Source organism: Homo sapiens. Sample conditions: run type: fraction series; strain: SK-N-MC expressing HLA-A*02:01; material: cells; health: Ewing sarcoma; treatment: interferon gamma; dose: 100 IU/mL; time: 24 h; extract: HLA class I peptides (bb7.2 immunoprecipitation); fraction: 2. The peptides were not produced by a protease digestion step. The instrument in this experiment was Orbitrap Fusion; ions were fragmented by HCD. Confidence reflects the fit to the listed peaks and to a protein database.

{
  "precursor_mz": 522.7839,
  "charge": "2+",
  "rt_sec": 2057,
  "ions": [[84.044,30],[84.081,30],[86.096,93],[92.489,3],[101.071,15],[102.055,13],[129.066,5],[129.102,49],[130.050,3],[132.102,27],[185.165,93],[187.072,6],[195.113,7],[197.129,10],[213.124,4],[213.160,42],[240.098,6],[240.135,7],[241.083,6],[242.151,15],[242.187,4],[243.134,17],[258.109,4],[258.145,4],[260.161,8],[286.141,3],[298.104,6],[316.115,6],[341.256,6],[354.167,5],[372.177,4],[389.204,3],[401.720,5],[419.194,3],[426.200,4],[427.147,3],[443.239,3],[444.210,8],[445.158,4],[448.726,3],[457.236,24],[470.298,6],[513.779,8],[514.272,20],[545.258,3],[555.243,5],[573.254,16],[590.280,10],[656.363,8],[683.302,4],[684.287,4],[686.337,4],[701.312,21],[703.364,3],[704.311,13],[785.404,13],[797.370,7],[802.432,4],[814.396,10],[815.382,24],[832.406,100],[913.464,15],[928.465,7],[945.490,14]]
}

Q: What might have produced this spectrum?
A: VIKEGEEQL (near certain)

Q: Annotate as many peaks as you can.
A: Imm-E-18 = 84.044, Imm-K-17 = 84.081, Imm-L/I = 86.096, Imm-Q = 101.071, Imm-E = 102.055, y1 = 132.102, a2 = 185.165, int EG = 187.072, b2 = 213.160, int EQ-18 = 240.098, int KE-18 = 240.135, y2-18 = 242.151, int IK = 242.187, y2-17 = 243.134, int EQ = 258.109, int KE = 258.145, y2 = 260.161, int EGE-18 = 298.104, int EGE = 316.115, b3 = 341.256, y3-17 = 372.177, y3 = 389.204, int KEGE = 444.210, int EGEE = 445.158, b8-17^2+ = 448.726, b8^2+ = 457.236, b4 = 470.298, precursor-18^2+ = 513.779, precursor-17^2+ = 514.272, b6 = 656.363, y6 = 704.311, b7 = 785.404, y7-18 = 814.396, y7-17 = 815.382, y7 = 832.406, b8 = 913.464, y8-17 = 928.465, y8 = 945.490

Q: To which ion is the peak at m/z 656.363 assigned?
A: The identity of the m/z 656.363 peak is b6: the first 6 residues (VIKEGE), charge 1+.

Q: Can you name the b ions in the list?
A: b2, b3, b4, b6, b7 and b8.

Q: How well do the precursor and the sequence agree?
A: The deviation from the calculated m/z of 522.7822 is +3.2 ppm.